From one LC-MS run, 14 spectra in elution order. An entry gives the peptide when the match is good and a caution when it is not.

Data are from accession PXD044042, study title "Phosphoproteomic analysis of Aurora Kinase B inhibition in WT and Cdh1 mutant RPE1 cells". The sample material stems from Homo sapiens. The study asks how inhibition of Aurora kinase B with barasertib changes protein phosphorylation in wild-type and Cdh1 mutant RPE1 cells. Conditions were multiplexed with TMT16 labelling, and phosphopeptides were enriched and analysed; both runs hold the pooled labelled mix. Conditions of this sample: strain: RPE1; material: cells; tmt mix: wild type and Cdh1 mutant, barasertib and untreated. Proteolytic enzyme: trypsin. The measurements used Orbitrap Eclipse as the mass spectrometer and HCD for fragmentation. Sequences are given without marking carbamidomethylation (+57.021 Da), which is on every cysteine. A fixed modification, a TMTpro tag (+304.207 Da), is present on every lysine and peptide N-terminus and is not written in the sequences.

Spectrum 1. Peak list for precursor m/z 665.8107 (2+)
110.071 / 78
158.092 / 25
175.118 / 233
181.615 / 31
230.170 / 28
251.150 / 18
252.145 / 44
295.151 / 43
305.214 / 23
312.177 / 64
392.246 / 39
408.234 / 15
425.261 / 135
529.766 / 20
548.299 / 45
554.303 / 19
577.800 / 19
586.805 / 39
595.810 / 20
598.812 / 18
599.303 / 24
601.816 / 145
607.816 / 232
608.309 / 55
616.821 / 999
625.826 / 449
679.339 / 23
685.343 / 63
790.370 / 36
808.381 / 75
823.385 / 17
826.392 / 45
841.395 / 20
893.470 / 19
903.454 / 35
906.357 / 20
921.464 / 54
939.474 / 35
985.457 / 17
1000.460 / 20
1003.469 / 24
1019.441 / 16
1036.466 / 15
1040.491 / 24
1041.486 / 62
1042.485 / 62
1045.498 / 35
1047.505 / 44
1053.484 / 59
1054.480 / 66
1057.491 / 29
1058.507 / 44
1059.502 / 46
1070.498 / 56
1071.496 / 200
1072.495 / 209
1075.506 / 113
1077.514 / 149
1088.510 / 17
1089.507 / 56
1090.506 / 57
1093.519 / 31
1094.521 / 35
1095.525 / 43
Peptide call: SSS[+79.9663]MELHR
Estimated confidence: tentative, 60%
Alternative assignments: SS[+79.9663]SMELHR (doubtful, 35%)
Source protein: DENN domain-containing protein 4C (DENND4C, Q5VZ89)
Protein positions: 1250-1257
Measured neutral mass: 1329.607 Da
Annotation (best match): prec-H3PO4^2 616.82, y1 175.12, y3 425.26, imm H 110.07, b5-H3PO4 808.38, y2 312.18, y5 685.34, b6-H3PO4 921.46, b3-H3PO4 548.30, y2-NH3 295.15, b1 392.25, y1-NH3 158.09, whole tag 305.21, b4-H3PO4 679.34, b7-H3PO4^2 529.77, b5 906.36, y7-H3PO4 841.40, y4 554.30, int(LH) 251.15, b6 1019.44, y3-NH3 408.23

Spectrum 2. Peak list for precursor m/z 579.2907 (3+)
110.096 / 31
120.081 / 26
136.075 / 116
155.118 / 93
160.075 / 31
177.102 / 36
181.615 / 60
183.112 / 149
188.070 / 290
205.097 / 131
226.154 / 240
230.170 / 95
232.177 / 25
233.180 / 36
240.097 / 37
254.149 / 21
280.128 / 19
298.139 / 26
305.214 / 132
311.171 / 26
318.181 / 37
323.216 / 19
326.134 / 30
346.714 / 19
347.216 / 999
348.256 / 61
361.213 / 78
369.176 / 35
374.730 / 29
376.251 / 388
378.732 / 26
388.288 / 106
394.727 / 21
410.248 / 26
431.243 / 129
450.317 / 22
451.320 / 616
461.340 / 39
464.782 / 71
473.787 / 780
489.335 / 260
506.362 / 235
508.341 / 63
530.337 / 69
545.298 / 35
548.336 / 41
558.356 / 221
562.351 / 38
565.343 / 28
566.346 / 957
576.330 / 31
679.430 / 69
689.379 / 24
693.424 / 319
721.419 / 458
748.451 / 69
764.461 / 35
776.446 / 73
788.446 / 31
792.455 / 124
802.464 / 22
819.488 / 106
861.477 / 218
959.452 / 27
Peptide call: ALS[+79.9663]YAS[+79.9663]LDK
Estimated confidence: confident, 99%
Intensity explained: 43%
Source protein: Rapamycin-insensitive companion of mTOR (RICTOR, Q6R327)
Protein positions: 1383-1391
Measured neutral mass: 1734.850 Da
Order not fixed by the main ion series: S3-S6
Annotation: y2 566.35, y1 451.32, b4-H3PO4 721.42, b1 376.25, b2 489.34, b3-H3PO4 558.36, whole tag 305.21, b5-H3PO4 792.46, imm Y 136.08, y5-H3PO4 819.49, y3 679.43, y4-H3PO4 748.45, a1 348.26, y2-H2O 548.34, a2 461.34, y4-H3PO4^2 374.73, b6-H3PO4 959.45, y5-H3PO4^2 410.25

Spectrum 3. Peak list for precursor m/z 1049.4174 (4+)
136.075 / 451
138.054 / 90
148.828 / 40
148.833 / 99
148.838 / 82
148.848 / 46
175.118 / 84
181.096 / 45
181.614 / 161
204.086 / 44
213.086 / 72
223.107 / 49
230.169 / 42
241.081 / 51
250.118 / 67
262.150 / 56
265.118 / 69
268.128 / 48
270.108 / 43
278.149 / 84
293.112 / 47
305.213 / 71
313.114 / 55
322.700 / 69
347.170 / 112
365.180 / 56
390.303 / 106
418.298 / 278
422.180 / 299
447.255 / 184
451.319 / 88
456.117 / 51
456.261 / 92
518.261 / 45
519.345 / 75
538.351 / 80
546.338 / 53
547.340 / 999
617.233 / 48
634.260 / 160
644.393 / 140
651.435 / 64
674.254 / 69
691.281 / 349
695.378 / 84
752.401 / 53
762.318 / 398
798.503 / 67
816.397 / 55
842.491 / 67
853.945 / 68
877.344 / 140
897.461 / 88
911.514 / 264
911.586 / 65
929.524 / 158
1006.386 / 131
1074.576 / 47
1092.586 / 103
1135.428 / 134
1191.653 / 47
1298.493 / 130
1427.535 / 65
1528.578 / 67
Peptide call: IEPPTSYVS[+79.9663]DGCADGEESDCLTEYEEDAGPDCSR
Estimated confidence: tentative, 60%
Alternative assignments: IEPPTSYVSDGCADGEES[+79.9663]DCLTEYEEDAGPDCSR (doubtful, 35%)
Source protein: Patatin-like phospholipase domain-containing protein 6 (PNPLA6, Q8IY17)
Protein positions: 1301-1334
Measured neutral mass: 4193.640 Da
Annotation (best match): b2 547.34, imm Y 136.08, y7 762.32, y6 691.28, y3 422.18, b1 418.30, b6-H2O 911.51, y5 634.26, b6 929.52, b3 644.39, y8 877.34, y10 1135.43, y9 1006.39, y11 1298.49, a1 390.30, b7 1092.59, y1 175.12, a2 519.35, int(PD) 213.09, whole tag 305.21, y6-NH3 674.25, int(EY-CO) 265.12, b5 842.49, y13 1528.58, y12 1427.54, y2 262.15, y5-NH3 617.23, b7-H2O 1074.58, b8 1191.65, int(EY) 293.11, int(GPD) 270.11

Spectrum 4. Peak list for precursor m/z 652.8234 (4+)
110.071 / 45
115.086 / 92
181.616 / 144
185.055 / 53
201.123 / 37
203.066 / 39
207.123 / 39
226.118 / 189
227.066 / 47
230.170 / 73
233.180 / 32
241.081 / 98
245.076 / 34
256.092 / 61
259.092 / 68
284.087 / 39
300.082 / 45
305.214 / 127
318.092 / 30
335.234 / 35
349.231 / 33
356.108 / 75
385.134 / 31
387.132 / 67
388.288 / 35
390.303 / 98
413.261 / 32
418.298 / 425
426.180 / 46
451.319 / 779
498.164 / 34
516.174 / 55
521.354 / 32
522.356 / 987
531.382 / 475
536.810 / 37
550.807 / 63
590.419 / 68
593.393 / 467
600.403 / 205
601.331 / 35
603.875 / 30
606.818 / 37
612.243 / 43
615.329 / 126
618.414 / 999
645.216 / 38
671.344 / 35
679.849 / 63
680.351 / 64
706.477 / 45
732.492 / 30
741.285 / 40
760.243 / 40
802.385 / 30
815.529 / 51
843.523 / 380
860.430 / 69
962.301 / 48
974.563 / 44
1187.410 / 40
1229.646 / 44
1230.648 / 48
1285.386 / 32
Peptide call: LLSPQMS[+79.9663]GEEEDSDLAAK
Estimated confidence: confident, 99%
Intensity explained: 76%
Source protein: Huntingtin (HTT, P42858)
Protein positions: 1868-1885
Measured neutral mass: 2607.264 Da
Order not fixed by the main ion series: P4-Q5, S7-D14
Annotation: b3 618.41, y2 522.36, y1 451.32, b2 531.38, y3 593.39, b1 418.30, b5 843.52, b3-H2O 600.40, int(PQ) 226.12, whole tag 305.21, a1 390.30, int(EE-H2O) 241.08, int(EE) 259.09, a3 590.42, int(DS-H2O) 185.06, a5 815.53, b9-H3PO4 iso1 1230.65, int(ED-H2O) 227.07, y4 706.48, int(DSD-H2O) 300.08, b9-H3PO4 1229.65, b6 974.56, int(DS) 203.07, int(LS) 201.12, int(ED) 245.08, int(DSD) 318.09

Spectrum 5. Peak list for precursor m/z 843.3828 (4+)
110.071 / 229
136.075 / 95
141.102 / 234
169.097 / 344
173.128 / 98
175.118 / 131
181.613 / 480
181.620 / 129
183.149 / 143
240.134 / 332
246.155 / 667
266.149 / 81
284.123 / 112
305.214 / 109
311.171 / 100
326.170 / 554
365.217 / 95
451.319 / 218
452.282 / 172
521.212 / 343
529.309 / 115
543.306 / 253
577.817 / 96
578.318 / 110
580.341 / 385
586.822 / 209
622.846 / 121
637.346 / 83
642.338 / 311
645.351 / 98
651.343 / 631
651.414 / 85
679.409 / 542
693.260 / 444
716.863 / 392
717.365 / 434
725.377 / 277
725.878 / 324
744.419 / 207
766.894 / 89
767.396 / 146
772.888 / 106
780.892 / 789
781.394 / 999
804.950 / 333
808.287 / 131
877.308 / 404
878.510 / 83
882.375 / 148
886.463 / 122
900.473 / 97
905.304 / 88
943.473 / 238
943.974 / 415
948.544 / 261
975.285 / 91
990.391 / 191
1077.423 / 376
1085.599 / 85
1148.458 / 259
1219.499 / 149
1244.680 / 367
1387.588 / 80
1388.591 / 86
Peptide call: FQVPTAHSEMQPLDPAAASIS[+79.9663]DGDCDAR
Estimated confidence: confident, 99%
Intensity explained: 74%
Source protein: Protein FAM219A (FAM219A, Q8IW50)
Protein positions: 8-35
Measured neutral mass: 3369.502 Da
Order not fixed by the main ion series: P4-A6, P12-D14, P15-I20, G23-D24, C25-D26
Annotation: b11^2 iso1 781.39, b11^2 780.89, y2 246.16, b9^2 651.34, int(PLD) 326.17, b3 679.41, y6 693.26, b10^2 iso1 717.37, b14^2 iso1 943.97, y8-H3PO4 877.31, b10^2 716.86, b2 580.34, y10-H3PO4 1077.42, int(PA) 169.10, y4 521.21, int(PAA) 240.13, b9-H2O^2 642.34, b6 948.54, y11-H3PO4 1148.46, b7^2 543.31, b14^2 943.47, int(PA-CO) 141.10, imm H 110.07, b8^2 586.82, y9-H3PO4 990.39, b1 452.28, y12-H3PO4 1219.50, y1 175.12, y7 808.29, int(DPA) 284.12, b8-H2O^2 iso1 578.32, whole tag 305.21, int(PAAA) 311.17, b8-H2O^2 577.82, y8 975.29, y14-H3PO4 iso1 1388.59, a3 651.41, b7 1085.60, y14-H3PO4 1387.59

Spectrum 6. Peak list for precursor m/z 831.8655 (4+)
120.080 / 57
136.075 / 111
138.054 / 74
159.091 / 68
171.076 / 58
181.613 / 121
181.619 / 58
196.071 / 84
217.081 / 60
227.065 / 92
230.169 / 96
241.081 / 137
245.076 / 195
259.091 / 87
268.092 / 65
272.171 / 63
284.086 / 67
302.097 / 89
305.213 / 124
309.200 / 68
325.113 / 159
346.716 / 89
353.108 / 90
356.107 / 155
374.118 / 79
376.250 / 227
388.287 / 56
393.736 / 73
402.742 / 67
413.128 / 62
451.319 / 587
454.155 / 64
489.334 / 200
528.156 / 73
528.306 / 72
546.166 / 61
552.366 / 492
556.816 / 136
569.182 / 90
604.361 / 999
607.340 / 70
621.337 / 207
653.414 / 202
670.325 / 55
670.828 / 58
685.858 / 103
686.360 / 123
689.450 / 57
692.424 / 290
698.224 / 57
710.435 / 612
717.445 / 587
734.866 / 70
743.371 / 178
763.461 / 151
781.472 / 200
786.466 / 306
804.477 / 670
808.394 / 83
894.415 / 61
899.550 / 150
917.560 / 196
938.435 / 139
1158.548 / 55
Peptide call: ALDISLS[+79.9663]S[+79.9663]GEEDEGDEEDSTAGTTK
Estimated confidence: leaning, 75%
Alternative assignments: ALDISLSS[+79.9663]GEEDEGDEEDS[+79.9663]TAGTTK (doubtful, 5%)
Measured neutral mass: 3323.433 Da
Annotation (best match): b3 604.36, b5 804.48, y4 710.44, y1 451.32, b4 717.45, y2 552.37, b5-H2O 786.47, y4-H2O 692.42, b1 376.25, y3 653.41, y5 781.47, b2 489.33, b6 917.56, int(ED) 245.08, int(EED-H2O) 356.11, y5-H2O 763.46, b6-H2O 899.55, int(EE-H2O) 241.08, whole tag 305.21, int(ED-H2O) 227.07, int(DEG) 302.10, y4-H2O^2 346.72, int(EE) 259.09, int(EED) 374.12, int(DEG-H2O) 284.09, int(ED-CO) 217.08, a4 689.45

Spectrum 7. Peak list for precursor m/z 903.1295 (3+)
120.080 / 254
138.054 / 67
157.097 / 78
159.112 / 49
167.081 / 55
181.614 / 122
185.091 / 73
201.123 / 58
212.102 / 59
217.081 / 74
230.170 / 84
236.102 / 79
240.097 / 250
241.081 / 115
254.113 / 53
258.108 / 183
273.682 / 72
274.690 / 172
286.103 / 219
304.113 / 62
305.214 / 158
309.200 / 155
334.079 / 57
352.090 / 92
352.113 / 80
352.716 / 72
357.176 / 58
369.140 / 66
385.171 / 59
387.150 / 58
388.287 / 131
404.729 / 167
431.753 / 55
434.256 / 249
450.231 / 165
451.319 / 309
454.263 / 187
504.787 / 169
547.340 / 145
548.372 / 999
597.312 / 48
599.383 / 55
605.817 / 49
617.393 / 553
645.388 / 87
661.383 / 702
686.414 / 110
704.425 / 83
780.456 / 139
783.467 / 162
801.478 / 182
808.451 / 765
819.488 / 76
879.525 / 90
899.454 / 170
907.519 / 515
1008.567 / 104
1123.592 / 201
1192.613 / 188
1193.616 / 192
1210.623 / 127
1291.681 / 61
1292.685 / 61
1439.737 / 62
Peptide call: ELNFVTDSVEQELPSS[+79.9663]PK
Estimated confidence: confident, 99%
Intensity explained: 79%
Source protein: Centrosomal protein of 76 kDa (CEP76, Q8TAP6)
Protein positions: 68-85
Measured neutral mass: 2706.367 Da
Order not fixed by the main ion series: V9-L13, P14-S16
Annotation: y2 548.37, b4 808.45, b3 661.38, y3-H3PO4 617.39, b5 907.52, y1 451.32, imm F 120.08, int(EQ-H2O) 240.10, b1 434.26, int(TDS-H2O) 286.10, b7 1123.59, b8-H2O iso1 1193.62, b8-H2O 1192.61, int(EQ) 258.11, y5-H3PO4 801.48, y2^2 274.69, y5 899.45, y5^2 450.23, whole tag 305.21, y3-H3PO4^2 309.20, b2 547.34, a4 780.46, b8 1210.62, b6 1008.57, int(PSS[+79.9663]) 352.09, a5 879.53, y4-H3PO4 704.43, int(PS-CO) 157.10, int(TD) 217.08, int(PS) 185.09, y4-H3PO4^2 352.72, int(EQE-H2O) 369.14, int(TDS) 304.11, b9-H2O iso1 1292.69, b9-H2O 1291.68, int(VT) 201.12, int(EQE) 387.15, int(VEQ) 357.18, int(PSS[+79.9663]-H2O) 334.08, int(PS-H2O) 167.08

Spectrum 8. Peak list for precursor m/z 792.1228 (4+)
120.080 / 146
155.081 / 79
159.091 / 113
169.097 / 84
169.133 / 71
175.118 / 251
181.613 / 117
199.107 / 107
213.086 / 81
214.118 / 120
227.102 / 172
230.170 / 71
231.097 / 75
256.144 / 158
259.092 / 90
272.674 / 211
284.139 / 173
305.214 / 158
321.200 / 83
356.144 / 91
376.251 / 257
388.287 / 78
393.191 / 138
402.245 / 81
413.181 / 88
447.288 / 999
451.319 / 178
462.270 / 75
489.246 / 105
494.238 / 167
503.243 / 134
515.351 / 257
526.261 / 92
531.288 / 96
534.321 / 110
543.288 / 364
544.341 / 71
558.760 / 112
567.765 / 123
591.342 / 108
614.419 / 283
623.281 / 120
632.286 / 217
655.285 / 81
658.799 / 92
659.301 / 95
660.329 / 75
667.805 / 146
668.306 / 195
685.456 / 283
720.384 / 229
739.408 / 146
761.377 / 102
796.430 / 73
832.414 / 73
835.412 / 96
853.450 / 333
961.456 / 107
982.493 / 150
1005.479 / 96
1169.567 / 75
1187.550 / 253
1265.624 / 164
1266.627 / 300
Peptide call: AASGEDS[+79.9663]TEEALAAAAAPWEGGPVPGVDR
Estimated confidence: leaning, 75%
Alternative assignments: AASGEDST[+79.9663]EEALAAAAAPWEGGPVPGVDR (doubtful, 25%)
Source protein: WASH complex subunit 2A (WASHC2A, Q641Q2)
Protein positions: 1085-1113
Measured neutral mass: 3164.462 Da
Annotation (best match): b2 447.29, y5 543.29, y9 853.45, b1 376.25, y1 175.12, b5 720.38, y12 1265.62, whole tag 305.21, y10 982.49, y7 739.41, int(AAA) 214.12, imm W 159.09, b3 534.32, b4 591.34, b8-H3PO4 1005.48, b6 835.41, y5-NH3 526.26, int(PWE) 413.18, y8 796.43

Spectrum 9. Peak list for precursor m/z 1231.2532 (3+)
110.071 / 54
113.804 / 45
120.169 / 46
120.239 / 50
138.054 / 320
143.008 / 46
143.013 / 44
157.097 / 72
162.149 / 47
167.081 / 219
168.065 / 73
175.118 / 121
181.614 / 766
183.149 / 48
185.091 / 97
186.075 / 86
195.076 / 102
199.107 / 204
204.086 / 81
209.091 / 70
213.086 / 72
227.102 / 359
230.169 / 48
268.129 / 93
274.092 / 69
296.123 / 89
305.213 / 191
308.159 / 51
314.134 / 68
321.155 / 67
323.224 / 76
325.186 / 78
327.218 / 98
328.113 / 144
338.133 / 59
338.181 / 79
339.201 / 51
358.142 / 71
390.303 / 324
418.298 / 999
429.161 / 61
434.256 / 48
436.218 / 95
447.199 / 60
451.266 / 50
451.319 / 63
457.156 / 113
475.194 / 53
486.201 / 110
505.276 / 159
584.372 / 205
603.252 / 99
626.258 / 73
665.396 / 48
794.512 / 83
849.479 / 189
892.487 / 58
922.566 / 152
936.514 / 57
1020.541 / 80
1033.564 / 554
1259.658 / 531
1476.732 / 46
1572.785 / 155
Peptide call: IPS[+79.9663]PLQPEMQGTPDDEPSEPEPSPSTLIYR
Estimated confidence: fairly confident, 90%
Intensity explained: 67%
Source protein: Protein lin-37 homolog (LIN37, Q96GY3)
Protein positions: 180-209
Measured neutral mass: 3690.738 Da
Order not fixed by the main ion series: P2-L5, P7-E16, P17-E19, P20-E21, P24-S25, T26-L27
Annotation: b1 418.30, y9 1033.56, y11 1259.66, int(PE) 227.10, a1 390.30, int(PS-H2O) 167.08, b3-H3PO4 584.37, int(TP) 199.11, whole tag 305.21, y7 849.48, y14 1572.79, b6-H3PO4 922.57, int(PDD) 328.11, y1 175.12, int(PDDE) 457.16, int(QPEM) 486.20, int(PS[+79.9663]PLQ) 603.25, int(PS) 185.09, int(TPD-H2O) 296.12, b5-H3PO4 794.51, b6 1020.54, y2 338.18, int(PD) 213.09, int(PS-CO) 157.10, int(PEM) 358.14, int(PE-H2O) 209.09, int(TPD) 314.13, y2-NH3 321.16, int(TPDD) 429.16, b5 892.49, y8 936.51, int(PS[+79.9663]PL) 475.19, int(PLQ) 339.20, y3 451.27, y5 665.40

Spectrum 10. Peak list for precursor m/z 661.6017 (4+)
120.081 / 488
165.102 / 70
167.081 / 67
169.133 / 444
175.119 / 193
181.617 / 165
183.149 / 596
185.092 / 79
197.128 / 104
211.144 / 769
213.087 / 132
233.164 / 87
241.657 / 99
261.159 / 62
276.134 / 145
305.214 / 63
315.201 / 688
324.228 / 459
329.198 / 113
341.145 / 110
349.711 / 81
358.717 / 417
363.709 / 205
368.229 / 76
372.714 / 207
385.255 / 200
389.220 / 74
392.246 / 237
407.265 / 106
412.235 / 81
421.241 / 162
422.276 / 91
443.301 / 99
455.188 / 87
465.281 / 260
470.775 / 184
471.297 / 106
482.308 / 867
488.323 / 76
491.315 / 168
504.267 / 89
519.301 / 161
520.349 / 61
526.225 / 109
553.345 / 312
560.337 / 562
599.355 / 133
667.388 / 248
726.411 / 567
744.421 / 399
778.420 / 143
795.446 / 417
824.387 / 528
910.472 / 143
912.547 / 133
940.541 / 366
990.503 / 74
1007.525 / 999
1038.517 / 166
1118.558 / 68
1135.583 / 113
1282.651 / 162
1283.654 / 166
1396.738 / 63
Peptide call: SVS[+79.9663]PSPVPLLFQPDQNAPPIR
Estimated confidence: confident, 98%
Intensity explained: 75%
Measured neutral mass: 2642.378 Da
Order not fixed by the main ion series: S3-V7, P8-L10, F11-Q12, P19-I20
Annotation: y9 1007.53, y4 482.31, int(PL) 211.14, int(PL-CO) 183.15, b3-H3PO4 560.34, b5-H2O 824.39, imm F 120.08, int(PLL) 324.23, int(PV-CO) 169.13, y7 795.45, b5-H3PO4 744.42, b7-H3PO4 940.54, y5 553.35, y4-NH3 465.28, y6 667.39, b1 392.25, y3 385.26, y1 175.12, b2 491.32, y11 iso1 1283.65, b7 1038.52, y11 1282.65, int(FQ) 276.13, y7-NH3 778.42, y8 910.47, int(PLLFQ) 599.36, int(PD) 213.09, int(QPD) 341.15, int(PDQNA) 526.23, int(PVPL) 407.27, int(PLLF) 471.30, int(PV) 197.13, y4^2 241.66, y9^2 504.27, int(LF-CO) 233.16, int(PDQN) 455.19, int(PS) 185.09, y3-NH3 368.23, int(LFQ) 389.22, y9-NH3 990.50, y10-NH3 1118.56, int(PS-H2O) 167.08, whole tag 305.21, int(LF) 261.16, int(PVPLL) 520.35

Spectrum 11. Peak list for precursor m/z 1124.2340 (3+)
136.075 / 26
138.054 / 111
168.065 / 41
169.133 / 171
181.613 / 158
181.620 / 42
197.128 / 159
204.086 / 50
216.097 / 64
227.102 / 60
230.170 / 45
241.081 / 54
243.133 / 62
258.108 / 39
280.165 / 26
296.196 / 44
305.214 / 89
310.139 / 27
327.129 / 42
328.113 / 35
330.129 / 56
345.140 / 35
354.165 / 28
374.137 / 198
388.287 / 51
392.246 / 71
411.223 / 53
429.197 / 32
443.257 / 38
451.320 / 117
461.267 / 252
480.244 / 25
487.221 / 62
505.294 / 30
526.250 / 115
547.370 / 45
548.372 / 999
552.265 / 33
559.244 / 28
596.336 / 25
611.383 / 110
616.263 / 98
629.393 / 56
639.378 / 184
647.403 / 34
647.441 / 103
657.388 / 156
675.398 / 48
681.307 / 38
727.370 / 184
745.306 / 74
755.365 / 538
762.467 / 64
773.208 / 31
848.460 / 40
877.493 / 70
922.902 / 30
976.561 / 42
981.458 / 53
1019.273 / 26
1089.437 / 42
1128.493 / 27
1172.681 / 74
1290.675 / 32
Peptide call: SS[+79.9663]PVPEM[+15.9949]LEESQELLEPVVDDVPK
Estimated confidence: confident, 99%
Intensity explained: 73%
Source protein: DENN domain-containing protein 4C (DENND4C, Q5VZ89)
Protein positions: 1125-1148
Measured neutral mass: 3369.680 Da
Order not fixed by the main ion series: P3-V4, P5-E6, L8-E16, P17-V18
Annotation: y2 548.37, b4 755.37, b2-H3PO4 461.27, int(PEM[+15.9949]) 374.14, a4 727.37, int(PV-CO) 169.13, int(PV) 197.13, b4-H3PO4 657.39, y1 451.32, int(PVVDD) 526.25, y3 647.44, int(PEM[+15.9949]LE) 616.26, whole tag 305.21, y8 1172.68, int(PEM[+15.9949]LEE) 745.31, b1 392.25, y5 877.49, int(SQ) 216.10, y4 762.47, int(PEM[+15.9949]L) 487.22, int(LE) 243.13, int(PE) 227.10, int(VDD) 330.13, int(PVVD) 411.22, b6 981.46, int(PVV) 296.20, y6 976.56, int(ESQ-H2O) 327.13, int(QE) 258.11, int(ESQ) 345.14, int(VVDD) 429.20, b2 559.24, b7 1128.49

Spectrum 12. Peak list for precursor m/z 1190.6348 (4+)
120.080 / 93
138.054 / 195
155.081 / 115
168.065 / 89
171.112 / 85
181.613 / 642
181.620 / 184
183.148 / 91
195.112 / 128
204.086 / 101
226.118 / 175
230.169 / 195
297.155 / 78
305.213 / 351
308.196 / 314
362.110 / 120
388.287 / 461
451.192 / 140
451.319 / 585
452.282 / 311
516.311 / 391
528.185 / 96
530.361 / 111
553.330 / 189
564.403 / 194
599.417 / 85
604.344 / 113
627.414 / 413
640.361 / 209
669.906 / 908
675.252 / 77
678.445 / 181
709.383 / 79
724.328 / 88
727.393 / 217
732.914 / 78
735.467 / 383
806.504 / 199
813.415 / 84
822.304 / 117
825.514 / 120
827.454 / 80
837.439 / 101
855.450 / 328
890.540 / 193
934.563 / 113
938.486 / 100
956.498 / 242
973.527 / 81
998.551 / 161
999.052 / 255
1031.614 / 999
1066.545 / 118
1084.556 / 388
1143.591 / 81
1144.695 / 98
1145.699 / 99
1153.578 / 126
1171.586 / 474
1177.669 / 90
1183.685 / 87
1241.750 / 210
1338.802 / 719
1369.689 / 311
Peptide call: FTSSQTQSPTPPKPPS[+79.9663]PSFELGLSSFPPLPGAAGNLK
Estimated confidence: leaning, 65%
Alternative assignments: FTSSQTQSPTPPKPPSPS[+79.9663]FELGLSSFPPLPGAAGNLK (doubtful, 15%); FTSSQTQSPTPPKPPSPSFELGLS[+79.9663]SFPPLPGAAGNLK (doubtful, 10%); FTSSQTQSPTPPKPPSPSFELGLSS[+79.9663]FPPLPGAAGNLK (doubtful, 5%)
Source protein: La-related protein 4B (LARP4B, Q92615)
Protein positions: 509-545
Measured neutral mass: 4758.510 Da
Annotation (best match): y8 1031.61, y11^2 669.91, y11 1338.80, y1 451.32, b8 1171.59, int(PPK) 627.41, y8^2 516.31, b7 1084.56, y4 735.47, whole tag 305.21, b5 855.45, int(PPL) 308.20, b1 452.28, b10 1369.69, b13^2 iso1 999.05, b6 956.50, b4 727.39, y10 1241.75, b3 640.36, y5 806.50, y2 564.40, b2 553.33, y3 678.45, int(PGA) 226.12, b13^2 998.55, int(PP) 195.11, b8-H2O 1153.58, int(PTPPK) 825.51, int(PPS[+79.9663]) 362.11, b7-H2O 1066.55, int(PG) 155.08, y7 934.56, int(PK) 530.36, b5-H2O 837.44, b6-H2O 938.49, y9 iso1 1145.70, y9 1144.70, imm F 120.08, int(LG) 171.11, a8 1143.59, a5 827.45, b4-H2O 709.38, int(PGAA) 297.16

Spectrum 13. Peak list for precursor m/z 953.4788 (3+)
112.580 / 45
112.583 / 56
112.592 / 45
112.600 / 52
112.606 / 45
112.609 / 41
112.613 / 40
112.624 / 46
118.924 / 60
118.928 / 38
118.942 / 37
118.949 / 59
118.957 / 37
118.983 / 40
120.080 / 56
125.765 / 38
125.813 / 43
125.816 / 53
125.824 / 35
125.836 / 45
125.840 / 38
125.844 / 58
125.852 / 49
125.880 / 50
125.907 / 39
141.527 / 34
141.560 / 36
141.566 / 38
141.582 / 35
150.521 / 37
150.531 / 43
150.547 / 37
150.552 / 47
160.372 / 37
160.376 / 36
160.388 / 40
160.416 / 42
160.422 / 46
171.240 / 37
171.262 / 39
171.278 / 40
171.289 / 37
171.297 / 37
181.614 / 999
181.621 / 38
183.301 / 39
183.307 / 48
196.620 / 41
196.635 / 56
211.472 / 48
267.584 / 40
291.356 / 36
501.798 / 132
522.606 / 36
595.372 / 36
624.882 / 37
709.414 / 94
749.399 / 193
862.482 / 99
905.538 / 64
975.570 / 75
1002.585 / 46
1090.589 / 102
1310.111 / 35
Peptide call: ELSDLLDFSAM[+15.9949]FS[+79.9663]PPVNSGK
Estimated confidence: leaning, 70%
Alternative assignments: ELSDLLDFS[+79.9663]AM[+15.9949]FSPPVNSGK (doubtful, 20%)
Source protein: Transcription factor 12 (TCF12, Q99081)
Protein positions: 16-35
Measured neutral mass: 2857.415 Da
Annotation (best match): b4 749.40, y7^2 501.80, b7 1090.59, b5 862.48, y4 709.41, b6 975.57, y6 905.54, imm F 120.08, y7 1002.59, y3 595.37

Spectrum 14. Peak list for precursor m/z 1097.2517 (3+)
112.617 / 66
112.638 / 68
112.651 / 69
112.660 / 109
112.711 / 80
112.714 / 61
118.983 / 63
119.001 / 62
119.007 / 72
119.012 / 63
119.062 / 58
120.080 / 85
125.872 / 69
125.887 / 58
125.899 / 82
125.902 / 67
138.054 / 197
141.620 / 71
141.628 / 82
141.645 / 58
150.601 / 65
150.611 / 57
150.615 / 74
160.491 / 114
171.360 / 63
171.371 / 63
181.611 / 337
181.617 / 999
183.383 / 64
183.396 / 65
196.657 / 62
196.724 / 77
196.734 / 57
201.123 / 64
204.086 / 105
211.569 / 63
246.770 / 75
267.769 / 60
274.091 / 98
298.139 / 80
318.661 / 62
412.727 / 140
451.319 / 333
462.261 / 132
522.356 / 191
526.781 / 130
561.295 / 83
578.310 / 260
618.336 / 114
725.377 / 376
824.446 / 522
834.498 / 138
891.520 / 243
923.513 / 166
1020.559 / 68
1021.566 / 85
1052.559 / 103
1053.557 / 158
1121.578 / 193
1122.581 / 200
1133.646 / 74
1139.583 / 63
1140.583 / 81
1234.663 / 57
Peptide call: SADFVVESIGSEVGSLGFAIEGPSQAK
Estimated confidence: fairly confident, 90%
Intensity explained: 40%
Source protein: Filamin-B (FLNB, O75369)
Protein positions: 567-593
Measured neutral mass: 3288.733 Da
Order not fixed by the main ion series: S1-D3, I9-A19, P23-Q25
Annotation: b5 824.45, b4 725.38, y1 451.32, b3 578.31, y6 891.52, b8-H2O iso1 1122.58, b8-H2O 1121.58, y2 522.36, b6 923.51, y5 834.50, b7 1052.56, imm F 120.08, y7 iso1 1021.57, b8 iso1 1140.58, y8 1133.65, y7 1020.56, b8 1139.58, b9-H2O 1234.66